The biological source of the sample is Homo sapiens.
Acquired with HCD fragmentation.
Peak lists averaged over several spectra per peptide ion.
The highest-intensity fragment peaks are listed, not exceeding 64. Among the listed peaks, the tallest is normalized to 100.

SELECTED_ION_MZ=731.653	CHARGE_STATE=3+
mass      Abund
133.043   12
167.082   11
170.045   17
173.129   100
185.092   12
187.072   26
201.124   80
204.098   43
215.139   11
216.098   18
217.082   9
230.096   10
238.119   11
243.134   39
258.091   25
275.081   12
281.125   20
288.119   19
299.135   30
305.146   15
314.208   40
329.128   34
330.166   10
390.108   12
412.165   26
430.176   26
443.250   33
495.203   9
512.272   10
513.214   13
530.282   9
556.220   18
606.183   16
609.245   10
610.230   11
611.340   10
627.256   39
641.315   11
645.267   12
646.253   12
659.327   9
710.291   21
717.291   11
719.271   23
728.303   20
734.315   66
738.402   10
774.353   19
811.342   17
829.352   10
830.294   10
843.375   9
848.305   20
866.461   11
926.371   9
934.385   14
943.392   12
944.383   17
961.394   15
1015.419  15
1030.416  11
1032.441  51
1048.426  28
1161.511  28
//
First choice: SLLESEDC(+57.02)NLPSNPC(+57.02)ATTNA
How sure: 99%
Modifications: carbamidomethylation on C8 and carbamidomethylation on C15 | Formula: C87H141N25O37S2 | Cleavages seen: 12 of 19 | From protein: Keratin, type I cuticular Ha1 (KRT31, Q15323) | Residues: 358-377 | Order not shown by the fragments: S1-L2, P11-N13, P14-T17, N19-A20
Matched peaks: 133.043 = Imm-C(cam); 167.082 = internal PS-H2O; 173.129 = a2; 185.092 = internal PS; 187.072 = y2-NH3; 201.124 = b2; 204.098 = y2; 215.139 = internal LE-CO; 216.098 = internal TN; 217.082 = internal ES; 230.096 = internal PC(+57.02)-CO; 243.134 = internal LE; 258.091 = internal PC(+57.02); 275.081 = internal C(+57.02)N; 281.125 = internal PSN-H2O; 288.119 = y3-NH3; 299.135 = internal PSN; 305.146 = y3; 314.208 = b3; 329.128 = internal PC(+57.02)A; 330.166 = internal LES; 390.108 = internal DC(+57.02)N; 430.176 = internal PC(+57.02)AT; 443.250 = b4; 512.272 = b5-H2O; 530.282 = b5; 556.220 = internal PSNPC(+57.02); 627.256 = y17+++; 641.315 = b6-H2O; 645.267 = internal PC(+57.02)ATTN; 659.327 = b6; 717.291 = y7-NH3; 734.315 = y7; 774.353 = b7; 934.385 = b8; 1015.419 = y10-NH3; 1030.416 = b9-H2O; 1032.441 = y10; 1048.426 = b9; 1161.511 = b10